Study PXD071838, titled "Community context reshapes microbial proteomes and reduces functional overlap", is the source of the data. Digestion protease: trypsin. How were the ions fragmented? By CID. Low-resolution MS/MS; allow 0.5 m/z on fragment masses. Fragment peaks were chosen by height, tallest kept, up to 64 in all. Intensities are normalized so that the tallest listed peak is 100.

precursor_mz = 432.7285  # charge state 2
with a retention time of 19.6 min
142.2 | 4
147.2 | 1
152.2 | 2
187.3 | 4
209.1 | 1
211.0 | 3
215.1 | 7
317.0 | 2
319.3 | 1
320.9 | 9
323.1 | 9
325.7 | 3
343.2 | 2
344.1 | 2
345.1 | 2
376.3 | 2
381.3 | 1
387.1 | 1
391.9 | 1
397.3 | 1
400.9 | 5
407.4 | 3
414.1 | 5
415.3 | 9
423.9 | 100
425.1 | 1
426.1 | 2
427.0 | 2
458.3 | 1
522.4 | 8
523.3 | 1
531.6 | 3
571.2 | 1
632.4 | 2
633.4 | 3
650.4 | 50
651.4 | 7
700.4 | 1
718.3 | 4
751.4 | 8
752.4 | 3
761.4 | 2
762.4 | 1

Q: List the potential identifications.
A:
* LTQDLM[Oxidation]K, probability 99%

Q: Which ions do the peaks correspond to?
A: y3+ +LM[Oxidation]K (407.4); y4+ +D (522.4); y5+ +Q (650.4); y5++ (325.7); y6+ +T (751.4); b2+ +LT (215.1); b3+ +Q (343.2); b6+ +DLM[Oxidation] (718.3); y5-NH3+ (633.4); a2+ (187.3); parent-H2O++ (423.9); y4+ 13C (523.3); y5+ 13C (651.4); y6+ 13C (752.4)

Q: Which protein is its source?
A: Carbamoyl phosphate synthase large chain (carB, A0A1M6BF67, Butyrivibrio fibrisolvens), residues 649 to 655.

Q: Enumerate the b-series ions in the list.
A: b2, b3 and b6.